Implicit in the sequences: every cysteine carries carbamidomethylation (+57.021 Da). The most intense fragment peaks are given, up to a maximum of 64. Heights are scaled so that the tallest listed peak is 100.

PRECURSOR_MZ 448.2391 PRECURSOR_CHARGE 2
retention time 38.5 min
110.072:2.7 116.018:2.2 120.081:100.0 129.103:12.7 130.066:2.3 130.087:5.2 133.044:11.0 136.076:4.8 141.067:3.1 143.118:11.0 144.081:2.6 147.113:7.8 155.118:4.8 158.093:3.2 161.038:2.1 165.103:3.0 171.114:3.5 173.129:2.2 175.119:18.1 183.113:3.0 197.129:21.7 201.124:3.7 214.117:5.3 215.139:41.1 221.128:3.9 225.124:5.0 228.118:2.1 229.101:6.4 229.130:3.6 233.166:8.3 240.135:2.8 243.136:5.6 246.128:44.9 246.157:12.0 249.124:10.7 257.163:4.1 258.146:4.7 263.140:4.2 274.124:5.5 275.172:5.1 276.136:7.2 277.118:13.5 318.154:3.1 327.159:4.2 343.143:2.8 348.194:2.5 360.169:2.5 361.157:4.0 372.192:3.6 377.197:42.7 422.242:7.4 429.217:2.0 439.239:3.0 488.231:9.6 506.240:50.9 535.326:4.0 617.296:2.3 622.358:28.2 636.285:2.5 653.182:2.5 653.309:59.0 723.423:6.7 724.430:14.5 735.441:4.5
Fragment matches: 120.081 (immonium F), 129.103 (y1-H2O), 130.087 (y1-NH3), 133.044 (a1), 147.113 (y1), 246.128 (a2), 257.163 (y2-H2O), 258.146 (y2-NH3), 274.124 (b2), 275.172 (y2), 343.143 (b3-H2O), 348.194 (internal SLF), 361.157 (b3), 422.242 (y3), 439.239 (p-H2O²⁺), 535.326 (y4), 622.358 (y5), 735.441 (y6)
Candidate: CLSLFQK
Confidence: good, 95%
Modifications: only the fixed ones
Formula: C40H66N10O11S
Monoisotopic mass: 894.4633 Da
Error: +0.4 ppm
Bond coverage: 6 of 6
Taxon: Danio rerio
Measured neutral mass: 894.464 Da
Cleavage: one end was not made by the enzyme
Order not shown by the fragments: none

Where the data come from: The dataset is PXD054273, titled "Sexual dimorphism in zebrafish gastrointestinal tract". The sample derives from Danio rerio. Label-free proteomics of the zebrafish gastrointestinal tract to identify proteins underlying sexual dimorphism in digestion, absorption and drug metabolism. Digestion protease: trypsin. Instrument = Q Exactive HF; fragmentation = HCD.